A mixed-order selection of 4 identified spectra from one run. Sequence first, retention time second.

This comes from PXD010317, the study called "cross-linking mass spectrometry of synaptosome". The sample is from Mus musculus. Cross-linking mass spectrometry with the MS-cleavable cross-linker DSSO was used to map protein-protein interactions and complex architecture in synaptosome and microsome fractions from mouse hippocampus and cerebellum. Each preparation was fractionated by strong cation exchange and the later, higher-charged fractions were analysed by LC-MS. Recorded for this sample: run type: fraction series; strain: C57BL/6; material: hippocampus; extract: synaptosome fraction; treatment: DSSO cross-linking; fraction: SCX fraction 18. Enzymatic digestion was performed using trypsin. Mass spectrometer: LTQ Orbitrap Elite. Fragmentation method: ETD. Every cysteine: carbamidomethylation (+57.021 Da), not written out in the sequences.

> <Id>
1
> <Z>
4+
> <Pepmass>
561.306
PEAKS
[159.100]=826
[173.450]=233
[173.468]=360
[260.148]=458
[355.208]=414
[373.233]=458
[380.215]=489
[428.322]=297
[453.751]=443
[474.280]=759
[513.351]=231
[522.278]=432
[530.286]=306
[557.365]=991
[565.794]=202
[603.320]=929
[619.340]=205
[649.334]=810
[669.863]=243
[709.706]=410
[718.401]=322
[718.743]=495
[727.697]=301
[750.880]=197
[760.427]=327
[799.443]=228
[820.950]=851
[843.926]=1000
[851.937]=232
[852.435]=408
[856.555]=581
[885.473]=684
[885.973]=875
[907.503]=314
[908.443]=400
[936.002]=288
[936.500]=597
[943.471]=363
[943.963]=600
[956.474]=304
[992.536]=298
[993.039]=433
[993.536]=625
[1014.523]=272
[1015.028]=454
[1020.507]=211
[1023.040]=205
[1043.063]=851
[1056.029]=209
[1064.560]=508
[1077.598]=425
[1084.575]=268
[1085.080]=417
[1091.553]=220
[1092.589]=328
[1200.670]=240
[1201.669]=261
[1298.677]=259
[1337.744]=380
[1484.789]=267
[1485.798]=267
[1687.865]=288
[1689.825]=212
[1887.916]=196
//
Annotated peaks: 159.10 z1 | 260.15 z2 | 373.23 z3 | 380.22 z6^2 | 428.32 c4 | 453.75 z7^2 | 474.28 z4 | 522.28 z8^2 | 557.37 c5 | 565.79 z9^2 | 603.32 z5 | 619.34 y5 | 709.71 z18^3 | 750.88 z12^2 | 760.43 z6+H | 820.95 c14^2 | 843.93 z14^2 | 856.56 c8 | 885.47 c15^2 | 885.97 c15^2 M+1 | 907.50 z7+H | 908.44 z15^2 | 936.00 c16^2 | 936.50 c16^2 M+1 | 992.54 c17^2 | 993.04 c17^2 M+1 | 993.54 c17^2 M+2 | 1014.52 z17^2 | 1015.03 z17^2 M+1 | 1043.06 c18^2 | 1200.67 c11 | 1201.67 c11 M+1 | 1484.79 c13 | 1485.80 c13 M+1 | 1687.87 z14+H
Possible identities: {"VVVIESVLCPSHFRETLTR": 0.99}
Recorded at 120.0 min

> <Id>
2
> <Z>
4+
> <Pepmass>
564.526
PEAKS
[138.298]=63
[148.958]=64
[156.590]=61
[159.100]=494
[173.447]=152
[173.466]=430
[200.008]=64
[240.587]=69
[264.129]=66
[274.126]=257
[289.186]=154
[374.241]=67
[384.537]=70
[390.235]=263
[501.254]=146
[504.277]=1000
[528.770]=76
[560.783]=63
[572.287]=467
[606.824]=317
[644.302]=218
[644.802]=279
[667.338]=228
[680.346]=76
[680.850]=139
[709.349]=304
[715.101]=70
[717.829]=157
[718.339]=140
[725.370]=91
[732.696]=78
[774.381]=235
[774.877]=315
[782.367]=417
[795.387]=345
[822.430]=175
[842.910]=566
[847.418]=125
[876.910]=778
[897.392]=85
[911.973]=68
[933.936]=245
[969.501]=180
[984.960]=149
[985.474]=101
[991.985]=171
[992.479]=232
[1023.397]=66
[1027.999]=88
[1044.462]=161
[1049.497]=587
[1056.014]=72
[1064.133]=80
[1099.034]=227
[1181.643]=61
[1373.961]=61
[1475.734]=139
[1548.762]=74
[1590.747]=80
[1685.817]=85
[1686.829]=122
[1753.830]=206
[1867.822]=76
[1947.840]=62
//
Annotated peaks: 159.10 z1 | 274.13 z2 | 289.19 c3 | 390.24 c4 | 501.25 z4 | 504.28 c5 | 528.77 z9^2 | 572.29 z5 | 606.82 z10^2 | 644.30 c11^2 | 644.80 c11^2 M+1 | 667.34 c6 | 680.35 z11^2 | 709.35 z6 | 717.83 c12^2 | 725.37 y6 | 774.38 c13^2 | 774.88 c13^2 M+1 | 782.37 c7 | 795.39 z13^2 | 822.43 z7 | 842.91 c14^2 | 876.91 z14^2 | 897.39 c8 | 933.94 z15^2 | 969.50 z8 | 991.99 c17^2 | 992.48 c17^2 M+1 | 1044.46 c9 | 1049.50 c18^2 | 1475.73 z12+H | 1753.83 z14+H
Possible identities: {"LGTTNYDDFRSFIHAVQDR": 0.99}
Recorded at 129.4 min

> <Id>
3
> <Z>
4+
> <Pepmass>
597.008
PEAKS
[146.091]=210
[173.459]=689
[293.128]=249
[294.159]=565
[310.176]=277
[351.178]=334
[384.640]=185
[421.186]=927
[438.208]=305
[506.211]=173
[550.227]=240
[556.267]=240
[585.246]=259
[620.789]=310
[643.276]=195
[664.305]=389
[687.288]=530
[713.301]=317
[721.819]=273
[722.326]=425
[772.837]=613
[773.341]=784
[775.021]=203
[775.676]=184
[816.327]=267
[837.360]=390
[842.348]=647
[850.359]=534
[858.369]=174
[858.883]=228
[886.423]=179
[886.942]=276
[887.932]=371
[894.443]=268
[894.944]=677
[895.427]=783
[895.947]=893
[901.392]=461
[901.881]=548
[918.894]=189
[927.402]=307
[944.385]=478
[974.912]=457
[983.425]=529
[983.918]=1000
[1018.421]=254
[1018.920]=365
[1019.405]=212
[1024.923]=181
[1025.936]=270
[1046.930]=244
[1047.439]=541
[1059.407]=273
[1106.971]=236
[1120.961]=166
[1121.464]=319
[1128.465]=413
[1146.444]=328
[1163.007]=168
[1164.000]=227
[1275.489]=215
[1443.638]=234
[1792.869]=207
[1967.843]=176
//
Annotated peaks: 146.09 c1 | 293.13 c2 | 294.16 z2 | 310.18 y2 | 351.18 z3 | 421.19 c3 | 438.21 z4 | 550.23 c4 | 556.27 z9^2 | 585.25 z5 | 620.79 z10^2 | 664.31 z11^2 | 687.29 c5 | 713.30 z6 | 721.82 z12^2 | 722.33 z12^2 M+1 | 772.84 c12^2 | 773.34 c12^2 M+1 | 816.33 c6 | 837.36 c13^2 | 842.35 z7 | 850.36 z14^2 | 858.37 y7 | 901.39 c14^2 | 918.89 z15^2 | 944.39 c7 | 974.91 c15^2 | 983.43 z16^2 | 1018.42 c16^2 | 1018.92 c16^2 M+1 | 1046.93 c17^2 | 1047.44 z17^2 | 1059.41 c8 | 1120.96 z18^2 | 1121.46 z18^2 M+1 | 1128.47 c18^2 | 1146.44 c9 | 1275.49 c10 | 1443.64 z12+H
Possible identities: {"QM(ox)QEHEQDSELREQM(ox)SGYK": 0.99}
Recorded at 40.4 min

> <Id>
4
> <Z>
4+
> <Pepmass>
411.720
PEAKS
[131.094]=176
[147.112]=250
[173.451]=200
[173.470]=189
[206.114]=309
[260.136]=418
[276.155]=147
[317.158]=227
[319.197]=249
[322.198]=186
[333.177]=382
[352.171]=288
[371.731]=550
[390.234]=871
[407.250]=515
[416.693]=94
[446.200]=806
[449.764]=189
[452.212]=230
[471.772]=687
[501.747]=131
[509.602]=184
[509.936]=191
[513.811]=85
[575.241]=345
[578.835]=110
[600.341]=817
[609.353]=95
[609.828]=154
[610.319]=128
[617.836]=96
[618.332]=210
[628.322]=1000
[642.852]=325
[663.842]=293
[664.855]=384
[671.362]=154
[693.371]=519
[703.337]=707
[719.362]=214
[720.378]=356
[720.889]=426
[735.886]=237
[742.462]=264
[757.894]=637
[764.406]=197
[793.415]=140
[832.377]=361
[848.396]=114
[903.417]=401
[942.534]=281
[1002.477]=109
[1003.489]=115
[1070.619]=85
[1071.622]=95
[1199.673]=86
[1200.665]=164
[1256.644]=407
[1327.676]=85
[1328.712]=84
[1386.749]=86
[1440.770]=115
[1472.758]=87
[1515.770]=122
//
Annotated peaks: 131.09 z1 | 147.11 y1 | 206.11 c2 | 260.14 z2 | 276.16 y2 | 317.16 z3 | 319.20 c3 | 322.20 c6^2 | 333.18 y3 | 352.17 z6^2 | 371.73 c7^2 | 390.23 c4 | 407.25 c8^2 | 416.69 z7^2 | 446.20 z4 | 452.21 z8^2 | 471.77 c9^2 | 501.75 z9^2 | 509.60 z14^3 | 509.94 z14^3 M+1 | 575.24 z5 | 600.34 c11^2 | 628.32 z11^2 | 663.84 z12^2 | 664.86 c12^2 | 693.37 c13^2 | 703.34 z6 | 720.38 z13^2 | 742.46 c7 | 757.89 c14^2 | 832.38 z7 | 848.40 y7 | 903.42 z8 | 942.53 c9 | 1002.48 z9 | 1003.49 z9+H | 1199.67 c11 | 1256.64 z11+H | 1327.68 z12+H | 1328.71 c12 | 1440.77 z13+H
Possible identities: {"TSLARPVAEKEEGEK": 0.99}
Recorded at 34.9 min